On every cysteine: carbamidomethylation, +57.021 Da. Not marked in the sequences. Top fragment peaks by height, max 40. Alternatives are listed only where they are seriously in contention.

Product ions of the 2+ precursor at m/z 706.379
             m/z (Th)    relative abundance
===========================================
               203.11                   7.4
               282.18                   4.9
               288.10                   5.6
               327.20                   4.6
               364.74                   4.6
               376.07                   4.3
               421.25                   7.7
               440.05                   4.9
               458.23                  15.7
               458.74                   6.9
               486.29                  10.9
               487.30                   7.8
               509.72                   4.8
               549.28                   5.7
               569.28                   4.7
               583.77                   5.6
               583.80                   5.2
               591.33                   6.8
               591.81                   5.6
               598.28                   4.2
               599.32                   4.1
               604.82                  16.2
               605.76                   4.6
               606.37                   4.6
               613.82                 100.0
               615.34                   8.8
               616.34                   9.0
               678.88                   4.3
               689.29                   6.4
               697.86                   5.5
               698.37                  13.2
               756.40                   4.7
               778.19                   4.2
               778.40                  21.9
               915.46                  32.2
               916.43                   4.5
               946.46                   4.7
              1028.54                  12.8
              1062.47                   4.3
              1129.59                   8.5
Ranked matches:
1) GKPTIHYETLPR - 0.99
PTMs: none
Theoretical neutral mass: 1410.7619 Da
Intensity explained: 59%
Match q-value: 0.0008
Peak assignments: int(KPT) 327.20 | y7++ 458.23 | y4 486.29 | y10-H2O++ 604.82 | y10++ 613.82 | y5 615.34 | p-NH3++ 697.86 | y6 778.40 | y7 915.46 | y8 1028.54 | y9 1129.59

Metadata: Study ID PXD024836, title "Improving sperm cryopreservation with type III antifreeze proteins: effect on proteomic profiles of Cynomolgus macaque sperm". Sample conditions: organism: Macaca fascicularis; material: sperm. Enzyme used for proteolysis: trypsin. The instrument in this experiment was timsTOF Pro.